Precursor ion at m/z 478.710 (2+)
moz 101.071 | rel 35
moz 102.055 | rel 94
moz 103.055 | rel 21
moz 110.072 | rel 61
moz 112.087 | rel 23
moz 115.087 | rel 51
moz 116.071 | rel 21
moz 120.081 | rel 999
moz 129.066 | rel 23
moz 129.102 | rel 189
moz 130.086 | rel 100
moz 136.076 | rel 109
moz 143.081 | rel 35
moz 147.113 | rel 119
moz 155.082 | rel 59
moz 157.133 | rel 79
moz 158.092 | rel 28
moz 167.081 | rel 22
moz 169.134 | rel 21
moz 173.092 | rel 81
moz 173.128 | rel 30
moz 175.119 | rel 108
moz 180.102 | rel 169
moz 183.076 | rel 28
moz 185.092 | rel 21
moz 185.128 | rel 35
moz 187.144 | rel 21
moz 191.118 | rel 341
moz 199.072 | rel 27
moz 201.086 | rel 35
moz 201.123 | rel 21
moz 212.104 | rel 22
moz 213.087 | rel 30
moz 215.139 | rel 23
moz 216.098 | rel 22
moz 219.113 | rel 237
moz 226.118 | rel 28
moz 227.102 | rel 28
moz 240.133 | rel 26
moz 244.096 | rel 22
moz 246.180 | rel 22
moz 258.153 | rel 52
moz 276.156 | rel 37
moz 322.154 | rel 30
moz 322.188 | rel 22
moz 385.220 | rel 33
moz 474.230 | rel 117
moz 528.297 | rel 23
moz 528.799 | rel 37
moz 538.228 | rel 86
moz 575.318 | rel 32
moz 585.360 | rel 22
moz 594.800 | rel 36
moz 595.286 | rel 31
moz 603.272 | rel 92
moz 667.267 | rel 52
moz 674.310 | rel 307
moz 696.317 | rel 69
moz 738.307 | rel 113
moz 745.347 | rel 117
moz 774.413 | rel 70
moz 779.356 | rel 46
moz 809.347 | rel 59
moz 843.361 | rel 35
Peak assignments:
175.12  y1
322.15  y2
538.23  y4
667.27  y5
738.31  y6
809.35  y7
219.11  b2
158.09  y1-NH3
474.23  y4-CH4SO
603.27  y5-CH4SO
674.31  y6-CH4SO
745.35  y7-CH4SO
191.12  a2
115.09  internal AA-CO
143.08  internal AA
173.09  internal AE-CO
183.08  internal AE-H2O
201.09  internal AE
102.06  imm E
112.09  imm R-NH3
120.08  imm F
Leading candidate: FAAESEM(ox)R
Est. probability: 0.99
Calculated monoisotopic mass: 955.4069 Da
Share of listed intensity explained: 61%
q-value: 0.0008
Protein match: DNA replication licensing factor Mcm2 (Mcm2, P49735)
Protein's organism: Drosophila melanogaster
Neutral mass: 955.405 Da
Residues the ladder does not order: S5-E6

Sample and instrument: Organism: Drosophila melanogaster. Enzyme used for proteolysis: trypsin. Instrument: Q Exactive (fragmentation by HCD).